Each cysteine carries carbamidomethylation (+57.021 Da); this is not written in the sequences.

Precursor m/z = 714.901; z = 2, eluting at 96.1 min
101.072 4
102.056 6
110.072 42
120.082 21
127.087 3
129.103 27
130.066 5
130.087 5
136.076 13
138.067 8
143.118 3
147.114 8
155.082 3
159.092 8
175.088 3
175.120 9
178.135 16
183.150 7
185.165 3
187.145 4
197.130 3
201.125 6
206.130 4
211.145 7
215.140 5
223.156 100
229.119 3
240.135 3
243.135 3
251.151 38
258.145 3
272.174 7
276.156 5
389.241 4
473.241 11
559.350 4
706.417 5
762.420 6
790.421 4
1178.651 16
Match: HIPLFDFGLLEK
Match probability: 99%
Modified residues: none
Explained intensity: 73%
Backbone bonds with an ion: 6 of 11
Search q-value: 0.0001
Stretches of unproven order: H1-I2, P3-D6, G8-L9
Peak annotations:
| m/z | ion |
|---|---|
| 102.06 | imm. E |
| 110.07 | imm. H |
| 120.08 | imm. F |
| 129.10 | y1-H2O |
| 130.09 | y1-NH3 |
| 147.11 | y1 |
| 183.15 | int(IP-CO) |
| 211.15 | int(IP) |
| 215.14 | int(LE-CO) |
| 223.16 | a2 |
| 243.14 | int(LE) |
| 251.15 | b2 |
| 258.15 | y2-H2O |
| 276.16 | y2 |
| 389.24 | y3 |
| 473.24 | int(PLFD) |
| 559.35 | y5 |
| 706.42 | y6 |
| 1178.65 | y10 |

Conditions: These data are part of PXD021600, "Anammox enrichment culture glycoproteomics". Species in the dataset: Candidatus Kuenenia stuttgartensis and Candidatus Brocadia sapporoensis. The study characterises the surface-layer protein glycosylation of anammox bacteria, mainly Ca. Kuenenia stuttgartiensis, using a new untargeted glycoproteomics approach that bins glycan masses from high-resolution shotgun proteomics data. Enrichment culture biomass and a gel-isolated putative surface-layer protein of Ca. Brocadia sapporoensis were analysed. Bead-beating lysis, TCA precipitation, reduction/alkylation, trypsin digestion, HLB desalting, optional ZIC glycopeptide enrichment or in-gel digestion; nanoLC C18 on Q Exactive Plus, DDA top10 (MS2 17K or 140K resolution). Sample conditions: material: enrichment culture biomass. Proteolytic enzyme: trypsin. Peptide fragmentation: HCD.